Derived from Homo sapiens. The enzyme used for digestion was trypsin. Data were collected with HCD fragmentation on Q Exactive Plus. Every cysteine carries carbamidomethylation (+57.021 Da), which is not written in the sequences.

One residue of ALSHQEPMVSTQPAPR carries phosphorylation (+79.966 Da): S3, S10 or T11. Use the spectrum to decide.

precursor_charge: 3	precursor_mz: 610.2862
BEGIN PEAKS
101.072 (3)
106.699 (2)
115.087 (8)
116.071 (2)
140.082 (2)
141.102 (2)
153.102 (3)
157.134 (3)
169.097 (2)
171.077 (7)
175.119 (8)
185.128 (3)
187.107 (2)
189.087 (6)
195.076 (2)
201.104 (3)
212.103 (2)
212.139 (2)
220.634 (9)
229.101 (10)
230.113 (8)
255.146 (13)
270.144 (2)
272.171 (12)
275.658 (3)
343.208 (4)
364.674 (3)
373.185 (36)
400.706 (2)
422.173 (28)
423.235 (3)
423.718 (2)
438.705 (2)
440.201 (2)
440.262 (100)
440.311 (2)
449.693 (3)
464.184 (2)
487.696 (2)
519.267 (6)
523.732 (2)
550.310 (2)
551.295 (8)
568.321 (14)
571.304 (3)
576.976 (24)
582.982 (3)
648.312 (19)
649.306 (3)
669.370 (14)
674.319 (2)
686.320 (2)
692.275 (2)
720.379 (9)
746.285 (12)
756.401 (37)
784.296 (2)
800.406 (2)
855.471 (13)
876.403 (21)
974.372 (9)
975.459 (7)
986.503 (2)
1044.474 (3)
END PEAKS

The fragment evidence, b7^2+ at 422.173, y7 at 756.401 and y8 at 855.471, agrees with S3 but not with S10. What is seen for b7^2+ at 422.173, y6 at 669.370 and y7 at 756.401 fits S3 and does not fit T11. Position of the modification: S3. Written out: ALS(ph)HQEPMVSTQPAPR.

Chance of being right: 0.99
Assigned peaks: 101.072: imm. Q, 141.102: int. PA-CO, 157.134: a2, 169.097: int. PA, 171.077: int. ST-H2O, 175.119: y1, 185.128: b2, 187.107: int. VS, 189.087: int. ST, 201.104: int. PM-CO, 212.103: int. TQ-H2O, 220.634: y4^2+, 229.101: int. PM, 230.113: int. TQ, 255.146: y2-NH3, 272.171: y2, 343.208: y3, 373.185: b7-H3PO4^2+, 422.173: b7^2+, 423.235: y4-NH3, 438.705: b8-H3PO4^2+, 440.262: y4, 487.696: b8^2+, 519.267: b5-H3PO4, 551.295: y5-NH3, 568.321: y5, 648.312: b6-H3PO4, 669.370: y6, 746.285: b6, 756.401: y7, 855.471: y8, 876.403: b8-H3PO4, 974.372: b8, 986.503: y9